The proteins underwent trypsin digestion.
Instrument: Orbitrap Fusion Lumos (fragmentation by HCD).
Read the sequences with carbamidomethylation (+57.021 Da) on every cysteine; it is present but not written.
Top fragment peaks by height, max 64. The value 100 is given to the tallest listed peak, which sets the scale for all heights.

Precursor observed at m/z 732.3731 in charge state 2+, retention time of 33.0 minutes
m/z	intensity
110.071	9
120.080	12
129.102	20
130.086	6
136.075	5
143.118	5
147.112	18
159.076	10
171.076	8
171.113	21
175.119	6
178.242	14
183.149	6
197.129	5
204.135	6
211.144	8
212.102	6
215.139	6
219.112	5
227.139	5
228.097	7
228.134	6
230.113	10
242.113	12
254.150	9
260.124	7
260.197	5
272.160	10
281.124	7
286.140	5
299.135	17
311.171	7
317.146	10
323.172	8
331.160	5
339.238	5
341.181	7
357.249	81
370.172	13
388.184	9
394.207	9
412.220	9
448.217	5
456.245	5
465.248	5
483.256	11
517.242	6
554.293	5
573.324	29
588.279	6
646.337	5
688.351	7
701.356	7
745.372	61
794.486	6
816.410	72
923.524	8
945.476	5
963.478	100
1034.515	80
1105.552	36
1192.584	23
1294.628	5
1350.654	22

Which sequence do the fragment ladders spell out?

With a charge of 2+, the precursor at m/z 732.3731 amounts to 1462.732 Da as a neutral molecule.

y series from the C-terminal end, starting value H2O + H+ (19.018):
y1 147.112: +128.094 = K
y2 260.197: +113.085 = L/I
y3 357.249: +97.052 = P
y5 573.324: +216.075 = a gap that fits D + T, or E + S (order open)
y6 688.351: +115.027 = D
y7 745.372: +57.021 = G
y8 816.410: +71.038 = A
y9 963.478: +147.068 = F
y10 1034.515: +71.037 = A
y11 1105.552: +71.037 = A
y12 1192.584: +87.032 = S
y14 1350.654: +158.070 = a gap that fits A + S, or G + T (order open)
Beyond the last y ion, up to the whole peptide (MH+): 113.08 = L/I

With a proton (1.007) as the starting point, the b ladder from the N-terminus reads:
b2 171.113: +170.106 = a gap that fits A + V, or G + L/I (order open)
b3 272.160: +101.047 = T

Between the cleavages of b 171.113 and y 1350.654, by the precursor mass: 57.02 = G

Combined: LGTSAAFAGD{216.075}PLK. These steps give only the mass of each gap. L = Leu or Ile.

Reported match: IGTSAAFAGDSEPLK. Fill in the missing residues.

SE weighs 216.075, for the gap of 216.075.
Peptide mass: 1462.730 Da (calculated).

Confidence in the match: almost certain, 99%
Fragment ions:
m/z 147.112: y1
m/z 260.197: y2
m/z 357.249: y3
m/z 573.324: y5
m/z 688.351: y6
m/z 745.372: y7
m/z 816.410: y8
m/z 963.478: y9
m/z 1034.515: y10
m/z 1105.552: y11
m/z 1192.584: y12
m/z 1350.654: y14
m/z 171.113: b2
m/z 272.160: b3
m/z 129.102: y1-H2O
m/z 130.086: y1-NH3
m/z 339.238: y3-H2O
m/z 588.279: y12-NH3++
m/z 254.150: b3-H2O
m/z 341.181: b4-H2O
m/z 412.220: b5-H2O
m/z 483.256: b6-H2O
m/z 701.356: b8-H2O
m/z 143.118: a2
m/z 159.076: internal-GT
m/z 183.149: internal-PL-CO
m/z 211.144: internal-PL
m/z 212.102: internal-SAA-H2O
m/z 219.112: internal-AF
m/z 230.113: internal-SAA
m/z 242.113: internal-TSA-H2O
m/z 260.124: internal-TSA
m/z 317.146: internal-GTSA
m/z 331.160: internal-TSAA
m/z 120.080: F immonium